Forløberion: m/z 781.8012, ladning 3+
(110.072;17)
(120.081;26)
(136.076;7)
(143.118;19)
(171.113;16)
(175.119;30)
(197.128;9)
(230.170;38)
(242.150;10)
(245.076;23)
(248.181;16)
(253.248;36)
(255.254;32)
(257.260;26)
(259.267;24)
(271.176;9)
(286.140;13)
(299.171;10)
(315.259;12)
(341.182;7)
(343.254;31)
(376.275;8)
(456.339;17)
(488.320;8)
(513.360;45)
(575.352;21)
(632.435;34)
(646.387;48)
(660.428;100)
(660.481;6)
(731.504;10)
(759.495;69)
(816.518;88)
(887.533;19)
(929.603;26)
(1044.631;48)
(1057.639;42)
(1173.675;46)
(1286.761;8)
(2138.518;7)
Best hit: [TMT6plex]-LIGFVGLDELGLQIASSLLR
Confidence: 0.99
Other contenders: none
Modifications: a TMT 6/10/11-plex tag on the N-terminus
Calculated mass: 2342.3776 Da
Error: +1.8 ppm
Backbone bonds with an ion: 15 of 19
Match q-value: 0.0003
From protein: Ketose-bisphosphate aldolase class-II family protein (KIW84_010804, A0A9D4YKT7)
Residues: 6-25
Species: Pisum sativum
Observed mass: 2342.382 Da
Residues the ladder does not order: G11-L12, Q13-I14, S17-L19
Assignments: 120.08 (imm F) | 143.12 (internal IG-28) | 171.11 (internal IG) | 175.12 (y1) | 230.17 (cleaved tag) | 242.15 (internal LQ) | 245.08 (internal DE) | 271.18 (y2-17) | 286.14 (internal GLD) | 299.17 (internal GLQ) | 315.26 (a1) | 343.25 (b1) | 456.34 (b2) | 488.32 (y4) | 513.36 (b3) | 575.35 (y5) | 632.44 (a4) | 646.39 (y6) | 660.43 (b4) | 731.50 (a5) | 759.50 (b5) | 816.52 (b6) | 887.53 (y8) | 929.60 (b7) | 1044.63 (b8) | 1057.64 (y10) | 1173.68 (b9) | 1286.76 (b10)

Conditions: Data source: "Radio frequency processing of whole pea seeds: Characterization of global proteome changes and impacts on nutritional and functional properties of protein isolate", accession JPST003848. The origin of the sample is Lathyrus oleraceus subsp. oleraceus. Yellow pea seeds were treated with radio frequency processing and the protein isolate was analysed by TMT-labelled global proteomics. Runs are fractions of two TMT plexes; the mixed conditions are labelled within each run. Conditions of this sample: material: seed protein isolate. For digestion, trypsin was used. Data were collected on Q Exactive.